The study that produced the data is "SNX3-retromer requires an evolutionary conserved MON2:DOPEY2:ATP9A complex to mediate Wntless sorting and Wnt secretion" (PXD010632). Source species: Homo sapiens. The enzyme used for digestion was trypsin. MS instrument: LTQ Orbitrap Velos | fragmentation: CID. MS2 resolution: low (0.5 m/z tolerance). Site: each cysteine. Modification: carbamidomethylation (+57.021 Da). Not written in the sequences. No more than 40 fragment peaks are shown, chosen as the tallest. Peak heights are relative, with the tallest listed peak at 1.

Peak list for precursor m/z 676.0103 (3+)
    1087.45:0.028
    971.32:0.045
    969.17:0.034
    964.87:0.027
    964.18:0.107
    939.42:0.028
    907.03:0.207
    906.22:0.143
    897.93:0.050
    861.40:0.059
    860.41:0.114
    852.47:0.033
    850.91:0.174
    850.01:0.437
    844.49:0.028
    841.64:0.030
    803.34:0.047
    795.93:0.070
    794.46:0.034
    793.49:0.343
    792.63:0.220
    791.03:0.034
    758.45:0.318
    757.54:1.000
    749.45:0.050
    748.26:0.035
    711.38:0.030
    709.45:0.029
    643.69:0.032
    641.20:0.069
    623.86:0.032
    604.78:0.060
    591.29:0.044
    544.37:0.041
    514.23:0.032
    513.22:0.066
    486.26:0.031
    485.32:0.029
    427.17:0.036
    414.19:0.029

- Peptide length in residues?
  Number of residues: 18.

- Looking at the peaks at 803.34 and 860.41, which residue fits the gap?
  Measured gap 57.07 versus residue mass 57.02: a match to glycine (G).

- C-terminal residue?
  Lysine, written K.

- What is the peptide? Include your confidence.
  VDINAPDVDVQGPDWHLK(+8) (prob. 0.99)

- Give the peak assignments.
  591.29 y4+, 803.34 y6+, 860.41 y7+, 1087.45 y9+, 544.37 y9++, 757.54 y13++, 792.63 y14++, 850.01 y15++, 906.22 y16++, 964.18 y17++, 513.22 b5+, 939.42 b9+, 861.40 y7+ 13C

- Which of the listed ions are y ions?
  y4, y6, y7, y9, y13, y14, y15, y16 and y17.

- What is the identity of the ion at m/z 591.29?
  That peak, m/z 591.29, is y4+: the last 4 residues (WHLK), charge 1+.

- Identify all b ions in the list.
  b5 and b9.